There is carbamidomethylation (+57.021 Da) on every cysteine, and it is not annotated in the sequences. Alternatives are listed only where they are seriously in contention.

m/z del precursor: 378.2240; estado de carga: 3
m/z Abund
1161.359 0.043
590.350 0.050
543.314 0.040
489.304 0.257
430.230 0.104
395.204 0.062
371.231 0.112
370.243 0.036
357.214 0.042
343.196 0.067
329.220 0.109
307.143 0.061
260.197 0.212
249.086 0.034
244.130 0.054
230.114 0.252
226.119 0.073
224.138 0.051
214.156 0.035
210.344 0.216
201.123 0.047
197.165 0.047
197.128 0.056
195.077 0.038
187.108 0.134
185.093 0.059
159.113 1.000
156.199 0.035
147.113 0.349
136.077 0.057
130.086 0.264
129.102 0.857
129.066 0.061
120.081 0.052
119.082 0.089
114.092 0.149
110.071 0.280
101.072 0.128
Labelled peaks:
mz,ion
147.113,y1 +K
260.197,y2 +L
489.304,y4 +TQ
590.350,y5 +T
187.108,b2 +SV
430.230,b4 +KD
543.314,b5 +L
129.102,y1-18
130.086,y1-17
370.243,y3-18
371.231,y3-17
159.113,a2
230.114,TQ internal
244.130,KD internal
343.196,VKD internal
357.214,KDL internal
101.072,Imm-Q
Top candidate: SVKDLTTQLK (99%)
Modified residues: none; Elemental formula: C49H89N13O17; Calculated monoisotopic mass: 1131.6499 Da; Precursor mass error: +0.2 ppm; Explained intensity: 70%; Protein's organism: Cupriavidus necator

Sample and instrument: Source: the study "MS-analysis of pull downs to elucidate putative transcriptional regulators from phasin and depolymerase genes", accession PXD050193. The biological source of the sample is Cupriavidus necator H16. Recorded for this sample: strain: Re2058/pCB113 (derived from H16); material: promoter pull-down eluate from crude protein extract; medium: mineral salts medium with canola oil and urea; treatment: promoter DNA pull-down. Protein digestion was performed with trypsin. Acquisition was done on Q Exactive HF. Multiply charged fragments may be listed at their singly charged m/z, since the data were charge-deconvoluted.